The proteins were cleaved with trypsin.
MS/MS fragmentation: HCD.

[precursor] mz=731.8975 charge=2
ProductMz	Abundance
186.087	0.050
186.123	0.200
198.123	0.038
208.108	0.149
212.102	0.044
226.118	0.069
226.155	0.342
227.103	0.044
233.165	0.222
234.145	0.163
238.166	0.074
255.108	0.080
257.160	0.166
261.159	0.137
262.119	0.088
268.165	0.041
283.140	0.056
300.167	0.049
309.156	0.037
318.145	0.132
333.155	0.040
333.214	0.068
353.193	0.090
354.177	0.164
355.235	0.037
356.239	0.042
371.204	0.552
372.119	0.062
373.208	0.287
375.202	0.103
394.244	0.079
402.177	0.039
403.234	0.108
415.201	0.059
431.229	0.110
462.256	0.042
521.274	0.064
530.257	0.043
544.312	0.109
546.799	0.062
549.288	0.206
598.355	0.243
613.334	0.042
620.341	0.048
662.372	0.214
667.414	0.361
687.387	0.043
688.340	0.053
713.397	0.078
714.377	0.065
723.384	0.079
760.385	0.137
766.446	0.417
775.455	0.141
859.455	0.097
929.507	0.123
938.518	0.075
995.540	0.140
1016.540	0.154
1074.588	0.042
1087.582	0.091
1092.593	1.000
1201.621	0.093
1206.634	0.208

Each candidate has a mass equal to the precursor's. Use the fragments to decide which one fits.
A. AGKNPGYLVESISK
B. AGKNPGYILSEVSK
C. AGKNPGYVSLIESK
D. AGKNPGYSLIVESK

Candidate B: AGKNPGYILSEVSK. Looking at matched b and y ions, we get 11 for A, 14 for B, 10 for C and 11 for D.

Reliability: secure, 99%
Annotation: 186.123 [GK internal], 212.102 [NP internal], 234.145 [y2], 257.160 [b3], 300.167 [GKN internal], 318.145 [PGY internal], 333.214 [y3], 353.193 [b4-18], 354.177 [b4-17], 371.204 [b4], 431.229 [PGYI internal], 462.256 [y4], 544.312 [PGYIL internal], 546.799 [y10^2], 549.288 [y5], 662.372 [y6], 688.340 [b7], 723.384 [prec-17^2], 775.455 [y7], 938.518 [y8], 995.540 [y9], 1074.588 [y10-18], 1092.593 [y10], 1206.634 [y11]